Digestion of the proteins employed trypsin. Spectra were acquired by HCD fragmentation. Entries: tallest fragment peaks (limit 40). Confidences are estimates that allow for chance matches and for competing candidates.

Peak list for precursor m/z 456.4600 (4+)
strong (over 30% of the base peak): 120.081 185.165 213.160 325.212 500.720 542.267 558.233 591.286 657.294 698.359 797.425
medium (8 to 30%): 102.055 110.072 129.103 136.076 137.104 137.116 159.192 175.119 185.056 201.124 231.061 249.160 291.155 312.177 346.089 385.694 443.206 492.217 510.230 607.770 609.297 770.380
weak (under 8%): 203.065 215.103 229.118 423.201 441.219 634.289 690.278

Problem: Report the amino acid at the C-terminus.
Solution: Arginine (R).

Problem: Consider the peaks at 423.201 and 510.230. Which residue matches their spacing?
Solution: Here the gap is 87.029, a match for serine (S) with its residue mass of 87.032.

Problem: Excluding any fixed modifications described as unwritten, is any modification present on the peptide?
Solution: Affirmative: deamidation on N1.

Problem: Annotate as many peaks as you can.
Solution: 175.119 y1 +R; 312.177 y2 +H; 441.219 y3 +E; 542.267 y4 +T; 657.294 y5 +D; 770.380 y6 +L; 385.694 y6 2+; 443.206 y7 2+ +D; 500.720 y8 2+ +D; 558.233 y9 2+ +D; 607.770 y10 2+ +V; 423.201 b4; 510.230 b5 +S; 609.297 b6 +V; 492.217 b5-H2O; 591.286 b6-H2O; 201.124 internal DL-CO; 203.065 internal DD-CO; 215.103 internal VD; 229.118 internal DL; 231.061 internal DD; 346.089 internal DDD; 102.055 imm. E; 110.072 imm. H

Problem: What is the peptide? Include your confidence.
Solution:
1. N[Deamidated]GLHSVVDDDLDTEHR | 0.99

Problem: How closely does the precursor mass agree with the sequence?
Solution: Theoretical m/z = 456.4605, thus error = -1.1 ppm.

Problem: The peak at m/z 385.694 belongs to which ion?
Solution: The signal at m/z 385.694 is annotated y6 2+: the last 6 residues (LDTEHR), charge 2+.